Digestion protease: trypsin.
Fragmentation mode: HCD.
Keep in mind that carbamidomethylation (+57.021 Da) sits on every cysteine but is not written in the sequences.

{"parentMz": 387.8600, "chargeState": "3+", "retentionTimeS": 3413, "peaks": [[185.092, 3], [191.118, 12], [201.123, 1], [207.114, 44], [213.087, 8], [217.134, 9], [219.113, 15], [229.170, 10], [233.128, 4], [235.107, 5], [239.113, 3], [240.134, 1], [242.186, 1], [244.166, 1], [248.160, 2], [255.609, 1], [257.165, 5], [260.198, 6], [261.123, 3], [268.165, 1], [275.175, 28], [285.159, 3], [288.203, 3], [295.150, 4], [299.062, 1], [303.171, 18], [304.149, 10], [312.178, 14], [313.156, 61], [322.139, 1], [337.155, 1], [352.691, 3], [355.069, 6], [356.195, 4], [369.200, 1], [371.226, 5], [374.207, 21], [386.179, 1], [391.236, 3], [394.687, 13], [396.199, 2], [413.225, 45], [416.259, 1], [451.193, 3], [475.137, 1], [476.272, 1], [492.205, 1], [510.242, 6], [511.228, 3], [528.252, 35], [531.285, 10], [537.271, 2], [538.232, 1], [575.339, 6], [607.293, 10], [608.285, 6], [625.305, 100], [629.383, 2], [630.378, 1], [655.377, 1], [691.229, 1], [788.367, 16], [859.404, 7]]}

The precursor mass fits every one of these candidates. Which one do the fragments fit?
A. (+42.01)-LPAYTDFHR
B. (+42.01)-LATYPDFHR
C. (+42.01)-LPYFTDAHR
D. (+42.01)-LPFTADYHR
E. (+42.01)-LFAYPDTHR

E fits best.

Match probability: 0.99
Fragment assignments:
m/z 625.305: y5
m/z 313.156: y5++
m/z 413.225: y3
m/z 207.114: y3++
m/z 528.252: y4
m/z 275.175: a2
m/z 374.207: b3
m/z 303.171: b2
m/z 788.367: y6
m/z 219.113: internal FA
m/z 312.178: y2
m/z 394.687: y6++
m/z 191.118: internal FA-CO
m/z 304.149: y5-H2O++
m/z 607.293: y5-H2O
m/z 213.087: internal PD
m/z 859.404: y7
m/z 510.242: y4-H2O
m/z 235.107: internal AY
m/z 233.128: internal YP-CO
m/z 356.195: b3-H2O
m/z 295.150: y2-NH3
m/z 511.228: y4-NH3
m/z 451.193: internal PDTH
m/z 285.159: b2-H2O
m/z 185.092: internal PD-CO
m/z 239.113: internal TH
m/z 261.123: internal YP
m/z 396.199: y3-NH3
m/z 537.271: b4
m/z 386.179: y6-NH3++